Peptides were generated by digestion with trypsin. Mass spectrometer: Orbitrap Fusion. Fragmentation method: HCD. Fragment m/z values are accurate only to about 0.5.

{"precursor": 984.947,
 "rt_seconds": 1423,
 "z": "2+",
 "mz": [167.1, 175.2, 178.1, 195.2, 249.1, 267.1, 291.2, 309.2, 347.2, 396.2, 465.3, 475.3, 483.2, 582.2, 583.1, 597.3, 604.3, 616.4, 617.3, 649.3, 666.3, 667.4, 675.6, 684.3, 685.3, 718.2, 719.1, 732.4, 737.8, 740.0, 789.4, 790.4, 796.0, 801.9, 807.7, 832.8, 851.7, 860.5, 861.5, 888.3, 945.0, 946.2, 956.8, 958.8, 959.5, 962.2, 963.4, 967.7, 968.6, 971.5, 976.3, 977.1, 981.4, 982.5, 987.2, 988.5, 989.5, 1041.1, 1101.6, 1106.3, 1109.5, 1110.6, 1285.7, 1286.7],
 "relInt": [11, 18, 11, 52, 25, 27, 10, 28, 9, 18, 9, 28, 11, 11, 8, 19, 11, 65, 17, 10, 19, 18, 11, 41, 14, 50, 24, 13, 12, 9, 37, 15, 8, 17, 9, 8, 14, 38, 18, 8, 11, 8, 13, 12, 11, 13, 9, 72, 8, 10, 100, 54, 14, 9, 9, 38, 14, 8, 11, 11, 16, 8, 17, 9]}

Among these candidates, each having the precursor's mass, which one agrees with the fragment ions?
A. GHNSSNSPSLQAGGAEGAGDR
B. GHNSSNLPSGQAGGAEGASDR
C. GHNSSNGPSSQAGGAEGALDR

A
Number of matched b and y ions: 21 for A, 12 for B and 8 for C.

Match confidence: 0.90
Annotated peaks: 167.1 a(2); 175.2 y(1); 195.2 b(2); 291.2 b(3)-H2O; 309.2 b(3); 347.2 y(3); 396.2 b(4); 465.3 b(5)-H2O; 475.3 y(5); 483.2 b(5); 597.3 b(6); 604.3 y(6); 666.3 b(7)-H2O; 684.3 b(7); 685.3 b(7) 13C; 732.4 y(8); 789.4 y(9); 790.4 y(9) 13C; 860.5 y(10); 861.5 y(10) 13C; 971.5 y(11)-NH3; 976.3 p-H2O++; 981.4 b(10); 982.5 b(10) 13C; 988.5 y(11); 989.5 y(11) 13C; 1101.6 y(12); 1109.5 b(11); 1110.6 b(11) 13C; 1285.7 y(14); 1286.7 y(14) 13C